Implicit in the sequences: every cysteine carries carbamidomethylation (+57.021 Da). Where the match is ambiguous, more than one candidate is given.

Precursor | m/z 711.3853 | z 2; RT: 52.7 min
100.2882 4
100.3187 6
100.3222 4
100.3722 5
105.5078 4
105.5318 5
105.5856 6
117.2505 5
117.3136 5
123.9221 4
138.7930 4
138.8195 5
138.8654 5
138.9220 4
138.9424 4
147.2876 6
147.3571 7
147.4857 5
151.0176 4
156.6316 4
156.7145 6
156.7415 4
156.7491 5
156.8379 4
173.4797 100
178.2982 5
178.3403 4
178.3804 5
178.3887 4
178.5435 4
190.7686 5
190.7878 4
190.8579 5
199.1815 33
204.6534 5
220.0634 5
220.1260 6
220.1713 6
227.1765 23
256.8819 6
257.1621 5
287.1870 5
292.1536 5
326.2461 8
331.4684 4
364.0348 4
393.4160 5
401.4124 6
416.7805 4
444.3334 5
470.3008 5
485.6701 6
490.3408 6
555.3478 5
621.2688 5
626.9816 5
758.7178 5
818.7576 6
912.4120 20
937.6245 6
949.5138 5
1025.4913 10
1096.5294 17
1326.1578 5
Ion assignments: 912.4120: y8+, 1025.4913: y9+ +I, 1096.5294: y10+ +A, 227.1765: b2+ +IL, 326.2461: b3+ +V, 257.1621: y2-H2O+, 199.1815: a2+
Best hit: ILVAIDQSGYSQK (prob. 0.90)
Chemical formula: C63H104N16O21
Calculated mass: 1420.7562 Da
Backbone bonds with an ion: 4 of 12
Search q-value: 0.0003
Species: Nitratidesulfovibrio vulgaris
Observed mass: 1420.756 Da

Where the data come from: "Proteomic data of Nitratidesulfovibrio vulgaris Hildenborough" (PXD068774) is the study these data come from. The sample derives from Nitratidesulfovibrio vulgaris str. Hildenborough. Experimental condition: strain: Hildenborough DSM 644; material: whole cell pellet; treatment: no sulfamethoxazole; dose: 0 µM; medium: hydrogen, acetate, sulfate; time: day 31, late stationary phase; extract: tryptic digest of crude extract. enzyme=trypsin. Precursors were fragmented using HCD; instrument: Orbitrap Fusion.